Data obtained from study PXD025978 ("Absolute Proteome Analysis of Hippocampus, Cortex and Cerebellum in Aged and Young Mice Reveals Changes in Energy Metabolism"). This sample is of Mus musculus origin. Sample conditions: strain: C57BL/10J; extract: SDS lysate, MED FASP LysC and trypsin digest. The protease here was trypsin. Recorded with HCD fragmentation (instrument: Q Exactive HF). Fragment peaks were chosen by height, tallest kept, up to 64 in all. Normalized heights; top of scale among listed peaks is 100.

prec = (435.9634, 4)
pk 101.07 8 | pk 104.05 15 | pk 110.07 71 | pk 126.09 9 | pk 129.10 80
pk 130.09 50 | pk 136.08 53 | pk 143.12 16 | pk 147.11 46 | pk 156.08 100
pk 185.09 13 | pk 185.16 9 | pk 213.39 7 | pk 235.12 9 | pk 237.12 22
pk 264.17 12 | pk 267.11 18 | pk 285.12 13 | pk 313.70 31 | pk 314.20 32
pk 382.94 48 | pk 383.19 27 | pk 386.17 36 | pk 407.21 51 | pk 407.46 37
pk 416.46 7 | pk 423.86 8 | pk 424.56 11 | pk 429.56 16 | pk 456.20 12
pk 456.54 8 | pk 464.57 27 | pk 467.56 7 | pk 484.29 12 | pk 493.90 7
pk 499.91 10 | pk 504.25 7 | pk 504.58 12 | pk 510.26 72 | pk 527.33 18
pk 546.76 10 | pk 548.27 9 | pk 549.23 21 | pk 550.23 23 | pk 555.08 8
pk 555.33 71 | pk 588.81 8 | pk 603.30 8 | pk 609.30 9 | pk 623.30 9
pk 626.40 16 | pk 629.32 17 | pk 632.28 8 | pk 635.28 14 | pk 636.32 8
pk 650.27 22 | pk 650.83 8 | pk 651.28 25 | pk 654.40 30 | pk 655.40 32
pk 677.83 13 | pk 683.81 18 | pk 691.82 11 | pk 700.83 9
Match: DPHCRDEMAAARGALK (confidence 90%)
PTMs: none
Precursor error: +2.8 ppm
Intensity explained: 43%
Bonds covered: 5 of 15
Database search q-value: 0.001
Protein match: Catenin alpha-2 (Ctnna2, Q61301)
Protein positions: 199-214
Residues the ladder does not order: C4-E7, M8-L15
Annotation:
104.05,immonium M
110.07,immonium H
129.10,y1-H2O
130.09,y1-NH3
147.11,y1
185.09,a2
264.17,y5-NH3++
285.12,b7+++
314.20,y3-NH3
382.94,y14++++
383.19,y14++++ isotope
407.21,y15++++
407.46,y15++++ isotope
464.57,y13+++
510.26,y14+++
527.33,y5-NH3
636.32,y12-NH3++